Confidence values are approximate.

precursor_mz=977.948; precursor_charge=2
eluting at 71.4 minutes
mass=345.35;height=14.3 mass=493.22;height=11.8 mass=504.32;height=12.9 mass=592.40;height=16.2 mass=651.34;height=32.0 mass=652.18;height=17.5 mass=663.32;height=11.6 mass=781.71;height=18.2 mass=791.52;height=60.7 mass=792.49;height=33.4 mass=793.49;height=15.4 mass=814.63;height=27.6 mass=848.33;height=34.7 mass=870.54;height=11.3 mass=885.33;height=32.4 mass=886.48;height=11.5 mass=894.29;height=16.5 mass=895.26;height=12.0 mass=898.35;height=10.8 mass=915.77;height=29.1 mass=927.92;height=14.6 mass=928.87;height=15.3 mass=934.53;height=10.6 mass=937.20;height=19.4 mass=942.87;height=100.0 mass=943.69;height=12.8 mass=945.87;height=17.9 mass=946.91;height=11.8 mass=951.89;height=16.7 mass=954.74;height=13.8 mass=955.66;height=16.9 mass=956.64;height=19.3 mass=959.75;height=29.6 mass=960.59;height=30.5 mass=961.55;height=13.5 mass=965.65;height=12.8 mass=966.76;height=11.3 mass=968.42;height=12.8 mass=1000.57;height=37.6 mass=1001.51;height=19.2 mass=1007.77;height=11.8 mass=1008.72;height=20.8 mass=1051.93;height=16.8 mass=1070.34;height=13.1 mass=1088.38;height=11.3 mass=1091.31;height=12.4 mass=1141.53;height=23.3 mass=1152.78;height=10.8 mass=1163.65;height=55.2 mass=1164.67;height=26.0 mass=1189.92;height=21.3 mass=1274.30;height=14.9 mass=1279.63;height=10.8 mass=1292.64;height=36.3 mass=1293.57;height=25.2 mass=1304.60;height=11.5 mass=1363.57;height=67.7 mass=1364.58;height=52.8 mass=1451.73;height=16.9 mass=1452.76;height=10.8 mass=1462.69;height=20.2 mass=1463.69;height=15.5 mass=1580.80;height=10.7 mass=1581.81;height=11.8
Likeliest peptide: SEYIVAEYDAYFEEVK [secure]
Formula: C91H127N17O31 | Calculated monoisotopic mass: 1953.8884 Da | Intensity explained: 47% | Bonds covered: 11 of 15 | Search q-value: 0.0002 | Organism: Mus musculus
Identified fragments:
493.22: b4
504.32: y4
592.40: b5
651.34: y5
652.18: y5 M+1
663.32: b6
814.63: y6
885.33: y7
886.48: y7 M+1
934.53: y15 2+
955.66: b8
1000.57: y8
1001.51: y8 M+1
1070.34: b9
1141.53: b10
1163.65: y9
1164.67: y9 M+1
1292.64: y10
1293.57: y10 M+1
1304.60: b11
1363.57: y11
1364.58: y11 M+1
1451.73: b12
1452.76: b12 M+1
1462.69: y12
1463.69: y12 M+1
1580.80: b13
1581.81: b13 M+1

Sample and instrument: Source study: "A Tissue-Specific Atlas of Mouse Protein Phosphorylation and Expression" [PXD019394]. Sample: Mus musculus. Experimental condition: run type: fraction series; material: brain; extract: whole proteome, in-gel tryptic digest; fraction: 2. Digestion enzyme: trypsin. Spectra were acquired by CID fragmentation; the instrument was LTQ Orbitrap. Fragment masses are of low resolution, good to about 0.5 m/z.